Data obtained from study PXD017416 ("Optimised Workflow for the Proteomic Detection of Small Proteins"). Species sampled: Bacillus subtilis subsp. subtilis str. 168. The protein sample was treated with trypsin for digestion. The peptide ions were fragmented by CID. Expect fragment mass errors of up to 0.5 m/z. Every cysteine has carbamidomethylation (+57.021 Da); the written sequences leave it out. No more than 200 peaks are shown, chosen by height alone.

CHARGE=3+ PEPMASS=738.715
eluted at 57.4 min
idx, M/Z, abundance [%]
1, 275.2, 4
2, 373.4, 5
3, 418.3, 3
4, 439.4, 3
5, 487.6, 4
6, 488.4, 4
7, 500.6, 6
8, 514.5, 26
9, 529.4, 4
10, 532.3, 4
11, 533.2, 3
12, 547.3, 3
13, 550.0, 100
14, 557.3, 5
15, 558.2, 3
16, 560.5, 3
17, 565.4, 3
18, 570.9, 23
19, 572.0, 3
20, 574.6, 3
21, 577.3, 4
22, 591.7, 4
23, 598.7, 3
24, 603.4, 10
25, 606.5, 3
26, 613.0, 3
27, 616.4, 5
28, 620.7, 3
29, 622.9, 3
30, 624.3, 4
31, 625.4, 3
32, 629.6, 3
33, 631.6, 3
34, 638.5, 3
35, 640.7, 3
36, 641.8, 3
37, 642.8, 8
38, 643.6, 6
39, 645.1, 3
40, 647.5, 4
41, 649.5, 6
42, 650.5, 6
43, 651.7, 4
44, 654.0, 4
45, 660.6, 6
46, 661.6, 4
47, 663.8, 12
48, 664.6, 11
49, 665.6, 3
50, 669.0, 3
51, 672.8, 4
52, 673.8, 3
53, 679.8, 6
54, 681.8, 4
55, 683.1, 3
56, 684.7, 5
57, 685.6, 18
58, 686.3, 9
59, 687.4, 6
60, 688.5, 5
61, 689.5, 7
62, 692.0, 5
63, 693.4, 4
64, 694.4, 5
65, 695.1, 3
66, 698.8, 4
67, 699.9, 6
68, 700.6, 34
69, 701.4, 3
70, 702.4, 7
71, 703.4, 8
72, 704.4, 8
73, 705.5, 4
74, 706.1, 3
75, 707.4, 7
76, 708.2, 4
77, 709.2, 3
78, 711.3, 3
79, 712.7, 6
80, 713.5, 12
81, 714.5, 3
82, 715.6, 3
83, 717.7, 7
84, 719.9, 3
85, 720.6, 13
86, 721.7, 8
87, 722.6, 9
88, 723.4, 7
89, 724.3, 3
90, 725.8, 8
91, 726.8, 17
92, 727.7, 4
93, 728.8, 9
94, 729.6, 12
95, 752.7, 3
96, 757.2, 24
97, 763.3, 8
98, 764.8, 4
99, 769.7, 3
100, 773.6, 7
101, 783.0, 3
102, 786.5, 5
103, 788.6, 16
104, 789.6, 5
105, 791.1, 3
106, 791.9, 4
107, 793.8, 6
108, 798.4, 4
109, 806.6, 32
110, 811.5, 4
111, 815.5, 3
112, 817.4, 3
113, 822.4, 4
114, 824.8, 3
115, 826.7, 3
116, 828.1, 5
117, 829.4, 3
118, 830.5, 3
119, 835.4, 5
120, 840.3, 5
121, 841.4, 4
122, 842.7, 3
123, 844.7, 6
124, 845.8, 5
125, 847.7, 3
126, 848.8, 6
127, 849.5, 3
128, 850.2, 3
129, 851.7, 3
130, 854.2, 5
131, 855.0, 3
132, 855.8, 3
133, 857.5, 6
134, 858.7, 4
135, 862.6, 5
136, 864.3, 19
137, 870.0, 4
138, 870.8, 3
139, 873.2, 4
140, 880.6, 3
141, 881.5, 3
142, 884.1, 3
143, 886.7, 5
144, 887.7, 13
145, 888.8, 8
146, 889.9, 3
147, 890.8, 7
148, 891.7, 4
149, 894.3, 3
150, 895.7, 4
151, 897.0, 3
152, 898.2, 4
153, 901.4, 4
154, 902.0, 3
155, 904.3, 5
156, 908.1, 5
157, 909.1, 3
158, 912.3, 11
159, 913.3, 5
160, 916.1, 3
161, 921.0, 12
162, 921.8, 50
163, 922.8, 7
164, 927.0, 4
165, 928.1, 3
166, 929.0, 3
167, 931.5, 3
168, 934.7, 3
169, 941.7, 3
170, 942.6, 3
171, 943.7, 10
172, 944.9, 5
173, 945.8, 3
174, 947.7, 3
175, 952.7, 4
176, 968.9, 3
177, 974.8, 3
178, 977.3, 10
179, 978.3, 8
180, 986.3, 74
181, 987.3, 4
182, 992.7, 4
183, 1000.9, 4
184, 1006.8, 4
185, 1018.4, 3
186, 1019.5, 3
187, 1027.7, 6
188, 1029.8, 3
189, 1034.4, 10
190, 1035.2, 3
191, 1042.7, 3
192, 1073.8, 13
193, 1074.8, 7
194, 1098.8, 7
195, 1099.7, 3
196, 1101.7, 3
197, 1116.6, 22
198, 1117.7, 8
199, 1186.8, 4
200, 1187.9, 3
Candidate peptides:
1. DLDRAN(deam)GFHLWVVSDNLLK with an M+1 precursor | fairly confident
Mods: deamidation on N6
Chemical formula: C100H153N27O30
Theoretical neutral mass: 2212.1277 Da
Matched intensity: 20%
Observed mass: 2213.123 Da (M+1 peak)
Residues whose order the peaks leave open: D1-N6, G7-H9
Identified fragments: 806.6 = b14²⁺; 514.5 = b9²⁺; 570.9 = b10²⁺; 864.3 = b15²⁺; 788.6 = y7; 887.7 = y8; 1073.8 = y9; 663.8 = b11²⁺; 921.0 = b16²⁺; 713.5 = b12²⁺; 912.3 = b16-H2O²⁺; 1034.4 = b18²⁺; 686.3 = b6; 704.4 = b12-H2O²⁺; 763.3 = b13²⁺; 888.8 = y8 iso1; 689.5 = y6; 1074.8 = y9 iso1; 789.6 = y7 iso1; 373.4 = y3; 1186.8 = y10; 1187.9 = y10 iso1